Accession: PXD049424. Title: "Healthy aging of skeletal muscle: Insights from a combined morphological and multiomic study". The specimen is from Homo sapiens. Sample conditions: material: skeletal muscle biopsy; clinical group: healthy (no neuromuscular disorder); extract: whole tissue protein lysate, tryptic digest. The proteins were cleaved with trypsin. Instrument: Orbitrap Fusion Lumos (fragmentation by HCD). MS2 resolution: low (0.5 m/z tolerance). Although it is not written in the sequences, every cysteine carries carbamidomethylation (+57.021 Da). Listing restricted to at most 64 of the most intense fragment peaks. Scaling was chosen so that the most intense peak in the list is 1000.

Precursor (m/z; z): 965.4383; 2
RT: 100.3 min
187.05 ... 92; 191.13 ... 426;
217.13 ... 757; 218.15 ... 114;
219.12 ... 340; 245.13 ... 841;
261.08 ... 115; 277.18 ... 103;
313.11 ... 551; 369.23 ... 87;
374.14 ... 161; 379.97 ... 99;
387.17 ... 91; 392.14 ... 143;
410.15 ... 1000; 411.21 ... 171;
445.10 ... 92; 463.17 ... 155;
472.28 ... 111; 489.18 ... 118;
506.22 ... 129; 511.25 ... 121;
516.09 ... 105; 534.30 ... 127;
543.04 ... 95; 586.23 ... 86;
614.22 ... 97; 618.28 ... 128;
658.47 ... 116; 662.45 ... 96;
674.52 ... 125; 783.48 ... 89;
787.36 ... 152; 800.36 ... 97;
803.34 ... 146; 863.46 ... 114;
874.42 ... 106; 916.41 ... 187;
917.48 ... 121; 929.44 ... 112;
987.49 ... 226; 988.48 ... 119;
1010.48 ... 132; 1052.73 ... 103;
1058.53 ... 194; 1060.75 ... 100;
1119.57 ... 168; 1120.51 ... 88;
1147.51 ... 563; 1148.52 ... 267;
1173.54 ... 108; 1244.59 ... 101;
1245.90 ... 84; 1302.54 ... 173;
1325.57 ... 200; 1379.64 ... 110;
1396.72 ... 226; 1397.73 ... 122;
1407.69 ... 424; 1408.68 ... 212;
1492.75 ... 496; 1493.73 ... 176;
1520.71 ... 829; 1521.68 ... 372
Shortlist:
- AFEDAAEEFHPYIPFF 99%
Elemental formula: C95H120N18O26; Calculated mass: 1928.8621 Da; Mass error: -0.0 ppm; Matched intensity: 51%; From protein: Calsequestrin-1 (CASQ1, P31415); Location: 196-211; Protein's organism: Homo sapiens; Observed mass: 1928.862 Da; Peptide ends: one end was not made by the enzyme; Residues whose order the peaks leave open: A1-F2, E3-D4
Marked peaks:
191.13,a2
219.12,b2
313.11,y2
392.14,y3-H2O
410.15,y3
411.21,y3 M+1
445.10,b4-H2O
463.17,b4
506.22,a5
516.09,b5-H2O
534.30,b5
783.48,y6
863.46,b8
1010.48,b9
1147.51,b10
1148.52,b10 M+1
1244.59,b11
1325.57,y10
1396.72,y11
1397.73,y11 M+1
1407.69,b12
1408.68,b12 M+1
1520.71,b13
1521.68,b13 M+1